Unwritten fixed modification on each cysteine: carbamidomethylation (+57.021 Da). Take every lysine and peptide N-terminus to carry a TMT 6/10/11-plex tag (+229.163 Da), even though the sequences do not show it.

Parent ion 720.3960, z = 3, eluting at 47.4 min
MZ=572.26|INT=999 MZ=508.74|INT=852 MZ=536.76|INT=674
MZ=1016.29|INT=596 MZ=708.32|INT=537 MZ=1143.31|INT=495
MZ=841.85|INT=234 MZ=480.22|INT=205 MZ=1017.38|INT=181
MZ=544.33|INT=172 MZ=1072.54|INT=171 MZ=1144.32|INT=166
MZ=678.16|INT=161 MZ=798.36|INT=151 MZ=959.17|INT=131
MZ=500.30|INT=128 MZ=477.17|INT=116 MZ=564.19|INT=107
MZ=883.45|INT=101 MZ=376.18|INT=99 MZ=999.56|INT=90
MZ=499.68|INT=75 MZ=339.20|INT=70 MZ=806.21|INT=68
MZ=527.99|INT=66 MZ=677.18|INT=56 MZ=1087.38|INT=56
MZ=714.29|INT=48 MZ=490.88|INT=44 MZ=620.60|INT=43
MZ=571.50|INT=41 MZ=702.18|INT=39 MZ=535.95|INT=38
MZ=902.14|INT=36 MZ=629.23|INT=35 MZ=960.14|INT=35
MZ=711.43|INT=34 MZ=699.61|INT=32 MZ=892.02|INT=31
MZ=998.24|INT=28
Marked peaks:
376.18	y1 +K
477.17	y2 +T
564.19	y3 +S
678.16	y4 +N
806.21	y5 +Q
1016.29	y7 +PL
508.74	y7^2
1087.38	y8 +A
544.33	y8^2
629.23	y10^2 +GL
702.18	b4
902.14	b6 +EA
959.17	b7 +G
480.22	b7^2
1072.54	b8 +L
536.76	b8^2
1143.31	b9 +A
572.26	b9^2
677.18	b11^2 +PL
798.36	b13^2 +QN
841.85	b14^2 +S
998.24	y7-H2O
883.45	b15-H2O^2
714.29	precursor-H2O^3
960.14	b7+i
1017.38	y7+i
1144.32	b9+i
Putative peptide: QNTEEAGLAPLQNSTK, 99%
Modified residues: only the fixed ones
Calculated monoisotopic mass: 2158.1636 Da
Precursor mass error: +1.2 ppm
Bond coverage: 10 of 15
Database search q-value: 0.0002
Measured neutral mass: 2158.166 Da
Stretches of unproven order: Q1-E4, E5-A6, P10-L11

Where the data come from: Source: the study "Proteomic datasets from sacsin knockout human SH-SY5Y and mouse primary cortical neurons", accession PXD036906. The sample derives from Mus musculus. The enzyme used for digestion was trypsin. Fragmentation technique: CID. Fragments were measured at unit resolution, so match them within 0.5 m/z.